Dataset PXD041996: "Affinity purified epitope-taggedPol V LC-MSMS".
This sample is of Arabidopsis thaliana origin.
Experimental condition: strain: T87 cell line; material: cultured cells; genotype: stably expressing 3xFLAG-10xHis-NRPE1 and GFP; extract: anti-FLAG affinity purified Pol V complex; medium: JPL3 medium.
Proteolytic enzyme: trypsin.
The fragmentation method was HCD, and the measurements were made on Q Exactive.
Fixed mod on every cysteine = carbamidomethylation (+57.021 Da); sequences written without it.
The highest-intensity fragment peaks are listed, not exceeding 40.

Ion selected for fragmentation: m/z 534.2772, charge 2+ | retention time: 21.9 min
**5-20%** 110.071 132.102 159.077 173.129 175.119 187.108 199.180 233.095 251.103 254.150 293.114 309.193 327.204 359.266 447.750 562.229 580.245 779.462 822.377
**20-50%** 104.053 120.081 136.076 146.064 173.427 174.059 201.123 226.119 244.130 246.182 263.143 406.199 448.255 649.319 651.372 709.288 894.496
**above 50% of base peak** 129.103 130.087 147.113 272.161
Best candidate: (+42.01)-MDKYELVK [secure, 99%]
Molecular formula: C48H78N10O15S
Matched intensity: 59%
Residues whose order the peaks leave open: none
Annotated peaks:
* 147.113 = y(1)
* 246.182 = y(2)
* 359.266 = y(3)
* 651.372 = y(5)
* 779.462 = y(6)
* 894.496 = y(7)
* 447.750 = y(7)^2
* 174.059 = b(1)
* 580.245 = b(4)
* 709.288 = b(5)
* 822.377 = b(6)
* 129.103 = y(1)-18
* 130.087 = y(1)-17
* 562.229 = b(4)-18
* 146.064 = a(1)
* 244.130 = internal DK
* 293.114 = internal YE
* 406.199 = internal YEL
* 104.053 = imm. M
* 136.076 = imm. Y